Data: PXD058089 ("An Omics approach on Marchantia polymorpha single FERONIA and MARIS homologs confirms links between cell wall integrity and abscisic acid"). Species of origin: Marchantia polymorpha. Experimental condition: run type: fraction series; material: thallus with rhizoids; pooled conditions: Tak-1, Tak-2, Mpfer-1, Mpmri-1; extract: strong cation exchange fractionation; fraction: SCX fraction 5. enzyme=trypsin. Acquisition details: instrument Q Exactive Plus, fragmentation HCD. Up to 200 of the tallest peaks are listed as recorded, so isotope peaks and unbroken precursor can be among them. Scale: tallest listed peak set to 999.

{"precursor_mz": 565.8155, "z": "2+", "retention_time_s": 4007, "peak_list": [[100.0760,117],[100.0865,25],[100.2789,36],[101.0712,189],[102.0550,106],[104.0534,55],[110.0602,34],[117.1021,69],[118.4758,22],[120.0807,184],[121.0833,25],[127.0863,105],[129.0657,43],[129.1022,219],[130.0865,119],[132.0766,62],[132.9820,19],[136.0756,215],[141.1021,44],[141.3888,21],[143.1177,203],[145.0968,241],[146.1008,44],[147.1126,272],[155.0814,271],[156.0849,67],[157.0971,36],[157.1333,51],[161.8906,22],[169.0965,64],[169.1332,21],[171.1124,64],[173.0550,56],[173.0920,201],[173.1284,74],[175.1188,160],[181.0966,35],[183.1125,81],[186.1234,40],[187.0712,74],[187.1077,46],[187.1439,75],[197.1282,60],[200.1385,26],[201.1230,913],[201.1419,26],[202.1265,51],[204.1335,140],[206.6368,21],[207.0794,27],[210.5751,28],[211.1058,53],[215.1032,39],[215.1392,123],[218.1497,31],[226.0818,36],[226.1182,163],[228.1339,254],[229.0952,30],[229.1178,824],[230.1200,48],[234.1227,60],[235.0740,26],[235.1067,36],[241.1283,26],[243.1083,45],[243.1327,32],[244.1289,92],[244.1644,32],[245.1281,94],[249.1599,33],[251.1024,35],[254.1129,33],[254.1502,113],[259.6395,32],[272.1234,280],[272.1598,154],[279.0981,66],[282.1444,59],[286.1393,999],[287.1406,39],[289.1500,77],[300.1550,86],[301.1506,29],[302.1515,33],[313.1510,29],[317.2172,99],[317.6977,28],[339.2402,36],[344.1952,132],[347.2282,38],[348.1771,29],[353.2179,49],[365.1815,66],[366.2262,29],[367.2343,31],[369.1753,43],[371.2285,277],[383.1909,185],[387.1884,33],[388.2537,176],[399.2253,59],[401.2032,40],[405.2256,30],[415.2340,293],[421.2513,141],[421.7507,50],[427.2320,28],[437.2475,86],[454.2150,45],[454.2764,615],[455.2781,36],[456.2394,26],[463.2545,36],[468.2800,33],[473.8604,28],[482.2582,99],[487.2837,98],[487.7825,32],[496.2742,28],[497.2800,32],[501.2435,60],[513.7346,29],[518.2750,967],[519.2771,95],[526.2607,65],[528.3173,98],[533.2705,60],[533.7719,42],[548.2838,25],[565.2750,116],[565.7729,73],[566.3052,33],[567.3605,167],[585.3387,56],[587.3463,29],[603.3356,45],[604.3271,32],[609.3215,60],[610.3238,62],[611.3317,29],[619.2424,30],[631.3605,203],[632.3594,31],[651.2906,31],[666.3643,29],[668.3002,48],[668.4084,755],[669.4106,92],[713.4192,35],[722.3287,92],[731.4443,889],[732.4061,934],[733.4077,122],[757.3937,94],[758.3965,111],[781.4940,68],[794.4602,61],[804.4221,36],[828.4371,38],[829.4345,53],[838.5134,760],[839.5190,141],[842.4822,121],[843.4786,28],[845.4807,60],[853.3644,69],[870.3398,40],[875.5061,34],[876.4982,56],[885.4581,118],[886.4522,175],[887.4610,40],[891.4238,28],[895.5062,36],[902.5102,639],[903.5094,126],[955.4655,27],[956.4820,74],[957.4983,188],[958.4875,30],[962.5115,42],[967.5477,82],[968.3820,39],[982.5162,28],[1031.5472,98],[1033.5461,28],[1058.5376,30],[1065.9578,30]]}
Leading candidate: VEGITIPVM[Oxidation]R
Confidence in the match: confident
PTMs: oxidation on M9; Theoretical neutral mass: 1129.6165 Da; Precursor error: -0.1 ppm; Residues whose order the peaks leave open: P7-M9
Peak annotations: 175.1188 = y1 +R, 518.2750 = y4 +PVM[Oxidation], 631.3605 = y5 +I, 732.4061 = y6 +T, 902.5102 = y8 +GI, 1031.5472 = y9 +E, 229.1178 = b2 +VE, 286.1393 = b3 +G, 399.2253 = b4 +I, 454.2764 = y4-CH4SO, 501.2435 = y4-NH3, 567.3605 = y5-CH4SO, 668.4084 = y6-CH4SO, 781.4940 = y7-CH4SO, 838.5134 = y8-CH4SO, 211.1058 = b2-H2O, 482.2582 = b5-H2O, 201.1230 = a2, 371.2285 = a4, 254.1502 = int. GIT-H2O, 272.1598 = int. GIT, 282.1444 = int. EGI-H2O, 300.1550 = int. EGI, 401.2032 = int. EGIT, 102.0550 = imm E, 104.0534 = imm M, 202.1265 = a2 isotope, 230.1200 = b2 isotope, 287.1406 = b3 isotope, 455.2781 = y4-CH4SO isotope, 519.2771 = y4 isotope, 632.3594 = y5 isotope, 669.4106 = y6-CH4SO isotope, 733.4077 = y6 isotope, 839.5190 = y8-CH4SO isotope, 903.5094 = y8 isotope
Likely interfering peptide: ATAGAFFDTVK [z=2] - 147.1126 = y1, 173.0920 = b2, 244.1289 = b3, 301.1506 = b4, 347.2282 = y3, 609.3215 = y5